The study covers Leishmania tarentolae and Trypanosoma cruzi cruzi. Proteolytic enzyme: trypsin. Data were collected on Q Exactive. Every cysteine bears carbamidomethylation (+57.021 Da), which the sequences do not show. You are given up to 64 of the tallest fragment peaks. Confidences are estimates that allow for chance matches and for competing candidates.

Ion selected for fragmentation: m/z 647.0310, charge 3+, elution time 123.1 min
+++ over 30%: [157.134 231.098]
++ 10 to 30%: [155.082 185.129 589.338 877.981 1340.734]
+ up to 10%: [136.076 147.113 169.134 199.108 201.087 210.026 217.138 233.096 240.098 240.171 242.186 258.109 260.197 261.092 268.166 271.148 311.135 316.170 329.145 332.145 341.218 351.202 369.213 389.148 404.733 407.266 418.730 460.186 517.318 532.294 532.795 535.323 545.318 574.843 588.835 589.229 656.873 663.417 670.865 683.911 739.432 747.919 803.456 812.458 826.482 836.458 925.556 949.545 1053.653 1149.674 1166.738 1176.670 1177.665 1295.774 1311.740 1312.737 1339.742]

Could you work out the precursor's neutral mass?
From (m/z − 1.00728) × 3 we get 1938.071 Da.

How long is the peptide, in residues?
16 amino acid residues.

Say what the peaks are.
136.076: imm. Y | 147.113: y1+ | 157.134: a2+ | 185.129: b2+ | 242.186: y2-H2O+ | 260.197: y2+ | 268.166: y4++ | 311.135: internal EQA-H2O | 316.170: b3+ | 329.145: internal EQA | 389.148: internal MEQ | 407.266: y3+ | 460.186: internal MEQA | 517.318: y4-H2O+ | 535.323: y4+ | 663.417: y5+ | 683.911: y11++ | 739.432: y12-NH3++ | 803.456: y13-H2O++ | 812.458: y13++ | 826.482: y6+ | 877.981: y14++ | 925.556: y7+ | 1053.653: y8+ | 1166.738: y9+ | 1295.774: y10+

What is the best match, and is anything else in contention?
{"ALMEQAELKVYKQFLK": "99%"}
Probable co-eluting peptide: AGRFIGPHINLYPGLTPD [z=3] - 231.098: y2+ | 332.145: y3+ | 545.318: b5+ | 836.458: b8+ | 949.545: b9+ | 1176.670: b11+